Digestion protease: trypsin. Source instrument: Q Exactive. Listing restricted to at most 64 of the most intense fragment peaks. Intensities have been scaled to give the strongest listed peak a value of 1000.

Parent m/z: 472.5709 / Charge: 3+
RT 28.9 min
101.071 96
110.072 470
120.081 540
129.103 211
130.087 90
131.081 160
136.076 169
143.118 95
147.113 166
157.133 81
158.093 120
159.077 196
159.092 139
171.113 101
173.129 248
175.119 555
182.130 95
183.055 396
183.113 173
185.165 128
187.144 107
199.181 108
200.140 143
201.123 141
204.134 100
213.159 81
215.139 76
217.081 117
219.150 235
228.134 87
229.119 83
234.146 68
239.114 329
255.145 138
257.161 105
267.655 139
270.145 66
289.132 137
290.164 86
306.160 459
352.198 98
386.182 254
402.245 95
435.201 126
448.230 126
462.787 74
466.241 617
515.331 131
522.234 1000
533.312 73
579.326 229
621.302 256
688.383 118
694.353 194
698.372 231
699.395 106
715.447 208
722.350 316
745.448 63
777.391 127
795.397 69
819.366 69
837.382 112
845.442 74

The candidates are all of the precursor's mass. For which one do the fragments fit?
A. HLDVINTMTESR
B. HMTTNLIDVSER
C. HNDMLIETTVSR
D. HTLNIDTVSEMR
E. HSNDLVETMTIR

Final answer: D, HTLNIDTVSEMR. b and y ions that find a matching peak: 2 for A, 2 for B, 2 for C, 14 for D and 2 for E.

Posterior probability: 99%
Fragment assignments:
H immonium	110.072
y1-NH3	158.093
int TV-CO	173.129
y1	175.119
int TV-H2O	183.113
int TL-CO	187.144
int LN-CO	200.140
int TV	201.123
int TL	215.139
int DT	217.081
int LN	228.134
int ID	229.119
b2	239.114
y2-NH3	289.132
b5^2	290.164
y2	306.160
b3	352.198
y3	435.201
b4-H2O	448.230
b4	466.241
y4	522.234
b5	579.326
y5	621.302
b6	694.353
y6	722.350
b7-H2O	777.391
b7	795.397
y7-H2O	819.366
y7	837.382